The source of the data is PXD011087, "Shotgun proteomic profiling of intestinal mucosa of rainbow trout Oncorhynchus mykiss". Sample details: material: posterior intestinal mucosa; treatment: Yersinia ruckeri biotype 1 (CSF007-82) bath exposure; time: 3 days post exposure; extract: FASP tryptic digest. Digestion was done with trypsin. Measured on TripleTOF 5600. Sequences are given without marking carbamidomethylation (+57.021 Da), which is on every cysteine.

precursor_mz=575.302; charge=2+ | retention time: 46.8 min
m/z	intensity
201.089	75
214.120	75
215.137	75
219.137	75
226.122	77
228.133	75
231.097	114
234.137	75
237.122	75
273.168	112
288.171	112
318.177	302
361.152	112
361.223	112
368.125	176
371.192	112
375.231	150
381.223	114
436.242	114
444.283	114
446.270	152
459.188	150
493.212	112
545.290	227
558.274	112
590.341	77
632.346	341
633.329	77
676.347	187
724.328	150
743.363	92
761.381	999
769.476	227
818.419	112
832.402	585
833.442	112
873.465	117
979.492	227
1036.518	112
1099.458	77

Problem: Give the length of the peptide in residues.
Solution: 11 amino acid residues.

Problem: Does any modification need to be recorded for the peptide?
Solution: None to report.

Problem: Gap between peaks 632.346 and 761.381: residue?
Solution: A residue mass of 129.043, that of glutamate (E), matches the observed gap of 129.035.

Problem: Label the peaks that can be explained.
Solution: 375.23 -> y(3) +TVR | 446.27 -> y(4) +A | 632.35 -> y(6) +GE | 761.38 -> y(7) +E | 832.40 -> y(8) +A | 979.49 -> y(9) +F | 318.18 -> b(3) +GLF | 743.36 -> y(7)-H2O

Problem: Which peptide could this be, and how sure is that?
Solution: GLFAEGEATVR [99%]

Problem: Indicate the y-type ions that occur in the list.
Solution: y3, y4, y6, y7, y8 and y9.

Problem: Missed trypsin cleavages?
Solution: None were missed.

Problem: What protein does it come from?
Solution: Glutamine--tRNA ligase (qars1, A0A060X623), residues 389 to 399.

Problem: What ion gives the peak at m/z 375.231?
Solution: Ion: y(3). m/z: 375.231. Corresponds to the last 3 residues (TVR), charge 1+.